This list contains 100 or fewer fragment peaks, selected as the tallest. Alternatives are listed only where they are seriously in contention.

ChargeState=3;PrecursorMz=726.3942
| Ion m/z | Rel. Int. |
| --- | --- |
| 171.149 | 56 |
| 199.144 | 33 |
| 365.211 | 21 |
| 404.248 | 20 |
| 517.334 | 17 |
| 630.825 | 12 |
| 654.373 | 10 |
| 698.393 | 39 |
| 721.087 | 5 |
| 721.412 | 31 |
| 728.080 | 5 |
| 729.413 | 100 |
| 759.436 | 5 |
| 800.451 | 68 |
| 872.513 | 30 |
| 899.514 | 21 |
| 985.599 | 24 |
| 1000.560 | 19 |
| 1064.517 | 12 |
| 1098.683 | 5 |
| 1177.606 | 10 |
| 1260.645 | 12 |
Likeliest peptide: VVAWNHVGGSGLTVAPDISAVK
Match probability: 0.90
PTMs: none
Elemental formula: C98H157N27O29
Calculated mass: 2176.1641 Da
Mass error: -1.5 ppm
Intensity explained: 72%
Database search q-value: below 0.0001
Protein match: Sulfonate ABC transporter, periplasmic sulfonate-binding protein (PP_3636, Q88GT2)
Position in protein: 119-140
Precursor neutral mass: 2176.161 Da
Assigned peaks: 171.149 a2 | 199.144 b2 | 365.211 y7++ | 404.248 y4 | 517.334 y5 | 630.825 b13-H2O++ | 729.413 y7 | 800.451 y8 | 899.514 y9 | 1000.560 y10 | 1064.517 b11 | 1177.606 b12 | 1260.645 b13-H2O

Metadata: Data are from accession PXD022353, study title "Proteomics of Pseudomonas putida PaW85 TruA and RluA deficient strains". Source organism: Pseudomonas putida KT2440. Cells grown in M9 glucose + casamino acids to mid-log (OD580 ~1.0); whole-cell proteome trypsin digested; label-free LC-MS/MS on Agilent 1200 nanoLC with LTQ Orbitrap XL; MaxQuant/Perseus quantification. Conditions of this sample: strain: PaW85 (KT2440 isogenic); material: whole cells; genotype: wild type; medium: M9 glucose + casamino acids; time: mid-log phase. Cleaved with trypsin. Mass spectrometer used: LTQ Orbitrap XL.